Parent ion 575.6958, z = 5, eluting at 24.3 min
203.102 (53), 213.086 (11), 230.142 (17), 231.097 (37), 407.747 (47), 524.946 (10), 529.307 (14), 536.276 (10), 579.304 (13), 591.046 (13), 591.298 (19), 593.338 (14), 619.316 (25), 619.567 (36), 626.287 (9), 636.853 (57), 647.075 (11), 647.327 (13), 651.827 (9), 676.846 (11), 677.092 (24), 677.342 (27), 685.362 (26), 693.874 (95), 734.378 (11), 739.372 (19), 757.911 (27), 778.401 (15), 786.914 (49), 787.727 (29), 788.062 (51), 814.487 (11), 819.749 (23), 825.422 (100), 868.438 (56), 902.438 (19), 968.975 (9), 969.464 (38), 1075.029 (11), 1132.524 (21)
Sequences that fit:
1. AVTELGRPDAEYWNSQKDLLEQRR - high
Modifications: none
Formula: C124H196N38O41
Theoretical neutral mass: 2873.4420 Da
Error: +0.2 ppm
Neutral mass: 2873.443 Da
Annotation:
203.102 53 int(TE-CO)
213.086 11 int(PD)
230.142 17 y3^2+
231.097 37 int(TE)
407.747 47 y6^2+
524.946 10 y12^3+
529.307 14 y8^2+
536.276 10 ?
579.304 13 y13^3+
591.046 13 ?
591.298 19 ?
593.338 14 y9^2+
619.316 25 ?
619.567 36 ?
626.287 9 ?
636.853 57 y10^2+
647.075 11 ?
647.327 13 ?
651.827 9 ?
676.846 11 ?
677.092 24 ?
677.342 27 ?
685.362 26 y11-NH3^2+
693.874 95 y11^2+
734.378 11 ?
739.372 19 ?
757.911 27 ?
778.401 15 y12-NH3^2+
786.914 49 y12^2+
787.727 29 y19^3+
788.062 51 y19^3+ isotope
814.487 11 y6
819.749 23 ?
825.422 100 y20^3+
868.438 56 y13^2+
902.438 19 ?
968.975 9 ?
969.464 38 ?
1075.029 11 ?
1132.524 21 ?

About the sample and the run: Sample species: Homo sapiens. Sample conditions: material: extracellular vesicles from monocyte-derived macrophages. Dissociation method: HCD.